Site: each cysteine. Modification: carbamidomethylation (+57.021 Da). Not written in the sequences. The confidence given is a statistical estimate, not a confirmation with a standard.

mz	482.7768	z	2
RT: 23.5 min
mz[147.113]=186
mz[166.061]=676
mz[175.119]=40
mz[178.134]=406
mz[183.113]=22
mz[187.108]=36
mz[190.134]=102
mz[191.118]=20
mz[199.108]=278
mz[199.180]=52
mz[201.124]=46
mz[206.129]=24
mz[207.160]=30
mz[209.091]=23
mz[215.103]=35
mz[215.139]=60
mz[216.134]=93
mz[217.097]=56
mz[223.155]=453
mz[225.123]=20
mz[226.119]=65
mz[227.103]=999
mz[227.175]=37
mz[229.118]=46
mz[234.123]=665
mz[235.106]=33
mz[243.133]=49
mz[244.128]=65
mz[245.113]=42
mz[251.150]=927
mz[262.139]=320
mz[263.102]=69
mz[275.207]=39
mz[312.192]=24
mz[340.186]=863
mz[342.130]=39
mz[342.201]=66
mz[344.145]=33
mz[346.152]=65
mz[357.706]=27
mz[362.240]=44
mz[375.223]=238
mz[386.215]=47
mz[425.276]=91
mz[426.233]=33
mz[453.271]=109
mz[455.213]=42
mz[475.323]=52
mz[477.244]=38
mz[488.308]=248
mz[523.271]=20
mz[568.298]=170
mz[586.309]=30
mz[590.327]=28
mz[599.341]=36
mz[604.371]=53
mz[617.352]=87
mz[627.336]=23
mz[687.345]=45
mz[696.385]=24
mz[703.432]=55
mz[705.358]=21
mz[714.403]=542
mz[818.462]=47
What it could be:
#1 LHPELLDK	0.98
Modified residues: none
Calculated monoisotopic mass: 963.5389 Da
Precursor error: +0.1 ppm
Bonds covered: 7 of 7
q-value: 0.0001
Measured neutral mass: 963.539 Da
Residues whose order the peaks leave open: none
Annotated peaks: 147.113: y1 | 223.155: a2 | 244.128: y2-H2O | 245.113: y2-NH3 | 251.150: b2 | 262.139: y2 | 340.186: internal PEL | 342.201: internal LLD | 357.706: y6 2+ | 375.223: y3 | 426.233: y7 2+ | 453.271: internal PELL | 477.244: b4 | 488.308: y4 | 568.298: internal PELLD | 590.327: b5 | 599.341: y5-H2O | 617.352: y5 | 696.385: y6-H2O | 714.403: y6

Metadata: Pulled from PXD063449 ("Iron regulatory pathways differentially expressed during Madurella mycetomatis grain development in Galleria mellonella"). The sample comes from Madurella mycetomatis. Experimental condition: strain: MM55; material: mycelia; treatment: iron limitation; time: 7 days; medium: iron-deplete yeast nitrogen base with glucose and glutamine, pH 6.5; extract: SDS lysate, FASP tryptic digest. Proteolysis: trypsin. Mass spectrometer Q Exactive, fragmentation HCD.